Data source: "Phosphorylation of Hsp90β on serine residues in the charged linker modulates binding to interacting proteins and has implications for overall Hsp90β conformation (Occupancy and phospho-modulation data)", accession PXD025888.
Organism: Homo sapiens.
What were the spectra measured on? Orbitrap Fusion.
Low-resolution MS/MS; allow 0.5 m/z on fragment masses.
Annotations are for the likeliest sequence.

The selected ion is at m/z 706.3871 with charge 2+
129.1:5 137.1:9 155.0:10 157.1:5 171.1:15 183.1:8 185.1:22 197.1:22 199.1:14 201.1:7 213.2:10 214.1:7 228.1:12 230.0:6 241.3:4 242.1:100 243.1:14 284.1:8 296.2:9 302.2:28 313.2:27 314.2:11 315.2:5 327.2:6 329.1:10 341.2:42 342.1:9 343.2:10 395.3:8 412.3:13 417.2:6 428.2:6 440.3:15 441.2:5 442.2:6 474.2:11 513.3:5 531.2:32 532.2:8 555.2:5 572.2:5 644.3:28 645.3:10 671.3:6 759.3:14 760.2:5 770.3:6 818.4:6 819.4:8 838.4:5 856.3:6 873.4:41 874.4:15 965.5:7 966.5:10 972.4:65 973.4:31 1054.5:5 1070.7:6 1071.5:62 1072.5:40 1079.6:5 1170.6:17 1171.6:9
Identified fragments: 155.0 -> y1, 302.2 -> y2, 417.2 -> y3, 474.2 -> y4, 531.2 -> y5, 644.3 -> y6, 759.3 -> y7, 873.4 -> y8, 972.4 -> y9, 1071.5 -> y10, 1170.6 -> y11, 129.1 -> b2, 242.1 -> b3, 341.2 -> b4, 440.3 -> b5, 137.1 -> y1-H2O, 284.1 -> y2-H2O, 513.3 -> y5-H2O, 856.3 -> y8-NH3, 428.2 -> y8-H2O^2, 1054.5 -> y10-NH3, 313.2 -> a4, 412.3 -> a5, 441.2 -> b5 iso1, 532.2 -> y5 iso1, 645.3 -> y6 iso1, 760.2 -> y7 iso1, 874.4 -> y8 iso1, 973.4 -> y9 iso1, 1072.5 -> y10 iso1, 1171.6 -> y11 iso1
Proposed peptide: GALVVVNDLGGDFK[+8.0142] (99%)
Molecular formula: C57[13C]6H102N14[15N]2O20 | Calculated mass: 1410.7598 Da | Matched intensity: 70% | From protein: Peroxisomal multifunctional enzyme type 2 (HSD17B4, P51659) | Protein's organism: Homo sapiens